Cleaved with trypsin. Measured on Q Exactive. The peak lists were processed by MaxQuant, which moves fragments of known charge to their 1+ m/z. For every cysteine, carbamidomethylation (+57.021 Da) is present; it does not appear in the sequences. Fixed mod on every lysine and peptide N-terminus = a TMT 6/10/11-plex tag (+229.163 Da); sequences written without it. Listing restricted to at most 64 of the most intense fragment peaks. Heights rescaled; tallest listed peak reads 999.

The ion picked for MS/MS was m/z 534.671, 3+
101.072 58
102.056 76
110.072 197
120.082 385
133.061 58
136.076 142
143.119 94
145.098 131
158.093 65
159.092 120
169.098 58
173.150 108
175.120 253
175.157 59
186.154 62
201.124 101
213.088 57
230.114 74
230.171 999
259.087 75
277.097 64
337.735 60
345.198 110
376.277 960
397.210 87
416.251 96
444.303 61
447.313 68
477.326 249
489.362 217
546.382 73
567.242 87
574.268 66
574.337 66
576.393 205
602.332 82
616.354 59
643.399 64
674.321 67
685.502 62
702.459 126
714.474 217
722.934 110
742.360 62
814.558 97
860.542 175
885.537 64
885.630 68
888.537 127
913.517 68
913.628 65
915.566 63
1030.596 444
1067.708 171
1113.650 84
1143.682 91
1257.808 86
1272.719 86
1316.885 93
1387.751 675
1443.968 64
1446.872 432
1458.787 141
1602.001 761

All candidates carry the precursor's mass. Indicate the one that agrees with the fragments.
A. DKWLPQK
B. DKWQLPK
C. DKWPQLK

Select C (DKWPQLK). b and y ions matched in the spectrum: 6 for A, 6 for B and 8 for C.

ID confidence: good
Assignments: imm(Q) 101.07 | imm(W) 159.09 | cleaved tag 230.17 | b1+ 345.20 | y1+ 376.28 | y2+ 489.36 | b2+ 702.46 | y4+ 714.47 | a3+ 860.54 | b3+ 888.54 | b5+ 1113.65 | y6+ 1257.81 | p+ 1602.00